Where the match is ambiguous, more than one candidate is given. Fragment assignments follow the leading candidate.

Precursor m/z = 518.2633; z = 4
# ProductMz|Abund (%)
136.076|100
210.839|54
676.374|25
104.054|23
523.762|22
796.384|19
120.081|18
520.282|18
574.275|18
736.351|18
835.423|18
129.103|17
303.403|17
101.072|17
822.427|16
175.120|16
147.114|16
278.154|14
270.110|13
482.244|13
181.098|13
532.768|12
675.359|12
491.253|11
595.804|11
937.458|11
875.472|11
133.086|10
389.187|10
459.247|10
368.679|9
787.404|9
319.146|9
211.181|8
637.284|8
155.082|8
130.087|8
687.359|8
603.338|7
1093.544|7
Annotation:
101.072	immonium Q
104.054	immonium M
129.103	y1-H2O
130.087	y1-NH3
147.114	y1
278.154	y2
319.146	b5²⁺
368.679	b6²⁺
389.187	y3-H2O
482.244	b8²⁺
520.282	y4
523.762	b9-H2O²⁺
532.768	b9²⁺
637.284	b5
676.374	y6
736.351	b6
787.404	y7-NH3
835.423	b7
875.472	y8
Proposed sequence: NRHNDVVQTMAQGVIEMK
How sure: confident
Runners-up: none
Molecular formula: C85H144N28O28S2
Mass error: +4.6 ppm
Matched intensity: 41%
Cleavages seen: 10 of 17
Source protein: [Pyruvate dehydrogenase (acetyl-transferring)] kinase, mitochondrial (Pdk, P91622)
Organism: Drosophila melanogaster

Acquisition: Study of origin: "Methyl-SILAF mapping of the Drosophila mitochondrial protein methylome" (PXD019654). Origin (species): Drosophila melanogaster. The protein sample was treated with trypsin for digestion. The peptide ions were fragmented by HCD.